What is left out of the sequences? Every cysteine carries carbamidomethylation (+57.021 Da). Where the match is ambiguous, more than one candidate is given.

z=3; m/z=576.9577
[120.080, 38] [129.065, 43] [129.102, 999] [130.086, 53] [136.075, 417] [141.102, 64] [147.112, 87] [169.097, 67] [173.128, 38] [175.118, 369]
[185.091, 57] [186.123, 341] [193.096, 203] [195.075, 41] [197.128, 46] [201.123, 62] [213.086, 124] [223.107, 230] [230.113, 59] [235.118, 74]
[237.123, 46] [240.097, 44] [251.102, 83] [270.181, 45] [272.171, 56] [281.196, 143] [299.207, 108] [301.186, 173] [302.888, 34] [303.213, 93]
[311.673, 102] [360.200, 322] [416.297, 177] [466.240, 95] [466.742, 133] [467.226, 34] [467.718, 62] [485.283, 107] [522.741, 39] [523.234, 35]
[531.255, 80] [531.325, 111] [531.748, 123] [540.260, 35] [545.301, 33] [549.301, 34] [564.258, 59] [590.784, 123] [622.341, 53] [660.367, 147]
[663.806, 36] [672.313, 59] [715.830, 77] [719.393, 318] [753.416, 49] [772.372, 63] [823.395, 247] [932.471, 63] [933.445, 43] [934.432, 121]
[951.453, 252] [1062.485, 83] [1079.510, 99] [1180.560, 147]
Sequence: GKLSYTQQM(diox)EDLKR (0.90)
Elemental formula: C72H121N21O26S | Error: +0.0 ppm | Intensity explained: 54% | Cleavages seen: 12 of 13 | Protein match: Myosin-6 (Myh6, Q02566) | Position in protein: 1306-1319
What each peak is:
m/z 175.118: y1
m/z 303.213: y2
m/z 416.297: y3
m/z 531.325: y4
m/z 660.367: y5
m/z 823.395: y6
m/z 951.453: y7
m/z 1079.510: y8
m/z 540.260: y8²⁺
m/z 1180.560: y9
m/z 590.784: y9²⁺
m/z 672.313: y10²⁺
m/z 715.830: y11²⁺
m/z 772.372: y12²⁺
m/z 186.123: b2
m/z 299.207: b3
m/z 549.301: b5
m/z 933.445: y7-H2O
m/z 934.432: y7-NH3
m/z 467.226: y7-H2O²⁺
m/z 467.718: y7-NH3²⁺
m/z 1062.485: y8-NH3
m/z 531.255: y8-H2O²⁺
m/z 531.748: y8-NH3²⁺
m/z 663.806: y10-NH3²⁺
m/z 169.097: b2-NH3
m/z 281.196: b3-H2O
m/z 141.102: b3-H2O²⁺
m/z 173.128: internal-LS-CO
m/z 201.123: internal-LS
m/z 223.107: internal-SY-CO
m/z 230.113: internal-TQ
m/z 251.102: internal-SY
m/z 136.075: imm. Y

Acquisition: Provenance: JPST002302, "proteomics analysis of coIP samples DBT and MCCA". Sampled organism(s): Mus musculus. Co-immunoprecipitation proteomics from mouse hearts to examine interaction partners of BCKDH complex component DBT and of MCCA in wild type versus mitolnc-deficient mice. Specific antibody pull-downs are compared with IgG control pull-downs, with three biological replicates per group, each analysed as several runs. Protease for the digest: trypsin. Mass spectrometer: Q Exactive. Fragmentation method: HCD.